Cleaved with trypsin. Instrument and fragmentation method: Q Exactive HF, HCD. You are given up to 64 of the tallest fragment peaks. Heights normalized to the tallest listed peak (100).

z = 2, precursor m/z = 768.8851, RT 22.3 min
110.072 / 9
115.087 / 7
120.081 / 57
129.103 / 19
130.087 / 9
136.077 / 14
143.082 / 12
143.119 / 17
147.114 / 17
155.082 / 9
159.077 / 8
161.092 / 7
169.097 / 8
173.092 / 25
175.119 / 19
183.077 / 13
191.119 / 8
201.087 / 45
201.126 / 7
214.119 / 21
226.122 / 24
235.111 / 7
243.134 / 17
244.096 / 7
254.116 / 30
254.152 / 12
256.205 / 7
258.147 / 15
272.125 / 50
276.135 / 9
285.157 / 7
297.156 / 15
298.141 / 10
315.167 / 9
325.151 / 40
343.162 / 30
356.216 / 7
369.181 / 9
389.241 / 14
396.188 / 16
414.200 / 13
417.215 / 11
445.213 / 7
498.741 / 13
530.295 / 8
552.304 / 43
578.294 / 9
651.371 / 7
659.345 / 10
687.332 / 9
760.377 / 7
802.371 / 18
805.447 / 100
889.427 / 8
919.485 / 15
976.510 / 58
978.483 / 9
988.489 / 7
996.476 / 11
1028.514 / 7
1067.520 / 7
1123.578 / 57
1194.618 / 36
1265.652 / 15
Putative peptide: EAAAAFGNPGVYLEK, 99%
Backbone bonds with an ion: 11 of 14 | Neutral mass: 1535.756 Da
Peak labels:
y1 147.114
y3 389.241
y4 552.304
y5 651.371
y7 805.447
y8 919.485
y9 976.510
y10 1123.578
y11 1194.618
y12 1265.652
b2 201.087
b3 272.125
b4 343.162
b5 414.200
y1-H2O 129.103
y1-NH3 130.087
y2-H2O 258.147
b2-H2O 183.077
b3-H2O 254.116
b4-H2O 325.151
b5-H2O 396.188
a2 173.092
a4 315.167
parent-NH3++ 760.377
internal-AA-CO 115.087
internal-AA 143.082
internal-PG 155.082
internal-AAA 214.119
internal-LE 243.134
internal-PGV 254.152
internal-AFG 276.135
internal-AAAA 285.157
internal-PGVY 417.215
internal-PGVYL 530.295
internal-PGVYLE 659.345
F immonium 120.081
Y immonium 136.077